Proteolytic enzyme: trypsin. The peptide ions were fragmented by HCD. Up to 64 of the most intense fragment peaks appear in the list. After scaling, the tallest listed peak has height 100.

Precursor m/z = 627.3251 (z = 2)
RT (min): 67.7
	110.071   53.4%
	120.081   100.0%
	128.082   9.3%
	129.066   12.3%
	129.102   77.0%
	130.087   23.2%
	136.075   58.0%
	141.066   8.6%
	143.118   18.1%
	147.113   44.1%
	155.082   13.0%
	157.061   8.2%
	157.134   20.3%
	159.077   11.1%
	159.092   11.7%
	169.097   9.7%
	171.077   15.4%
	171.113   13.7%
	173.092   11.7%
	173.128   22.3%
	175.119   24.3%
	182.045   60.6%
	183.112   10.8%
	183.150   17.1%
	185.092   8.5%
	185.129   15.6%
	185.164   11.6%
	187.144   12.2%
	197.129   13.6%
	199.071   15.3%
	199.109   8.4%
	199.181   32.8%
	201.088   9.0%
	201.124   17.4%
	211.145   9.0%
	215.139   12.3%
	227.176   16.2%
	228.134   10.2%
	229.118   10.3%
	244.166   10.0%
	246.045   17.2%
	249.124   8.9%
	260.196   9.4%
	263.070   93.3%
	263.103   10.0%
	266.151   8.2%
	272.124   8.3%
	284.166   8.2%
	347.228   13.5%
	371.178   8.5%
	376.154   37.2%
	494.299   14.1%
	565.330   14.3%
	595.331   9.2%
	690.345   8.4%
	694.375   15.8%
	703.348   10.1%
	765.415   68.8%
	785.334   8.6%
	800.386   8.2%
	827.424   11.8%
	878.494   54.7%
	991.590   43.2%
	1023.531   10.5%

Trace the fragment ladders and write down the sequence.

The precursor appears at m/z 627.3251 with charge 2+; its neutral mass is 1252.636 Da.

Series: y; read from: C-terminus; start: water plus a proton (19.018):
y1 147.113: +128.095 = K
y2 260.196: +113.083 = L/I
y3 347.228: +87.032 = S
y4 494.299: +147.071 = F
y5 565.330: +71.031 = A
y6 694.375: +129.045 = E
y7 765.415: +71.040 = A
y8 878.494: +113.079 = L/I
y9 991.590: +113.096 = L/I
Whole peptide (MH+) minus the last y ion: 262.05 = perhaps D + M(+15.99) (order unknown)

b series | from N-terminus | start H+ (1.007):
b2 263.070: +262.063 = perhaps D + M(+15.99), or M + M (order unknown)
b3 376.154: +113.084 = L/I

These steps get as far as {262.063}LLAEAFSLK, leaving the gaps open. Read L as L or I.

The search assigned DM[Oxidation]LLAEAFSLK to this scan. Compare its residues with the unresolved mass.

262.063: DM[Oxidation], 262.062 by calculation
Whole peptide: calculated 1252.637 Da, measured 1252.636.

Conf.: 0.99
Peak identities:
120.081,immonium F
129.102,y1-18
130.087,y1-17
147.113,y1
199.071,b2-64
260.196,y2
263.070,b2
272.124,internal AEA
347.228,y3
376.154,b3
494.299,y4
565.330,y5
694.375,y6
765.415,y7
878.494,y8
991.590,y9